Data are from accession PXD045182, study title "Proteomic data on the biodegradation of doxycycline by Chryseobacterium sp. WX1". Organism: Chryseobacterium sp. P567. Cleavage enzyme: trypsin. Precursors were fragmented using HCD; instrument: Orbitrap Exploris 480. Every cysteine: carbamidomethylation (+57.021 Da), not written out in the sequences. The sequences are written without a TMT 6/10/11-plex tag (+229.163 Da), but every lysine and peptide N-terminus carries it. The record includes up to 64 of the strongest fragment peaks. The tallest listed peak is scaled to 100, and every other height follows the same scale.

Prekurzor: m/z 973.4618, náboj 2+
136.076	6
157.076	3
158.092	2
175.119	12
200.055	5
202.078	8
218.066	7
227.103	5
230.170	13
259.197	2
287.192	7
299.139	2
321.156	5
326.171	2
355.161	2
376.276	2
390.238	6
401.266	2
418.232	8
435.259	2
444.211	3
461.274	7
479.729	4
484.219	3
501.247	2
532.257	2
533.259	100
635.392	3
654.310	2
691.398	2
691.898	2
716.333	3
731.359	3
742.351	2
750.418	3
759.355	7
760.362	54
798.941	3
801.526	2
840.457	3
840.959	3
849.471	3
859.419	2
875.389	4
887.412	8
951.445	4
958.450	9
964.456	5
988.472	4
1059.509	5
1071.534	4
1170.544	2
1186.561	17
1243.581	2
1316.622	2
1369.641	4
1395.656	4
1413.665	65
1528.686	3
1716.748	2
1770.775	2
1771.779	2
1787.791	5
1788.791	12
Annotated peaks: 136.076 -> imm(Y), 158.092 -> y1-NH3, 175.119 -> y1, 227.103 -> int PE, 230.170 -> tag ion, 259.197 -> a1, 287.192 -> b1, 321.156 -> y2-NH3, 355.161 -> int PEQ, 390.238 -> a2, 418.232 -> b2, 484.219 -> y3-NH3, 501.247 -> y3, 533.259 -> b3, 654.310 -> int PEQALD, 731.359 -> a5, 742.351 -> y6-H2O, 759.355 -> b5, 760.362 -> y6, 859.419 -> a6, 875.389 -> y7, 887.412 -> b6, 958.450 -> b7, 964.456 -> precursor-H2O^2, 988.472 -> y8, 1059.509 -> y9, 1071.534 -> b8, 1170.544 -> y10-NH3, 1186.561 -> b9, 1243.581 -> b10, 1316.622 -> y11, 1395.656 -> y12-H2O, 1413.665 -> y12, 1528.686 -> y13
Top hit: GMDPEQALDGTTYYR
Probability: 0.99
Molecular formula: C81[13C]4H129N20[15N]O29S; Calculated mass: 1944.9090 Da; Precursor mass error: +0.0 ppm; Cleavages seen: 12 of 14; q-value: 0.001; Precursor neutral mass: 1944.909 Da; Stretches of unproven order: none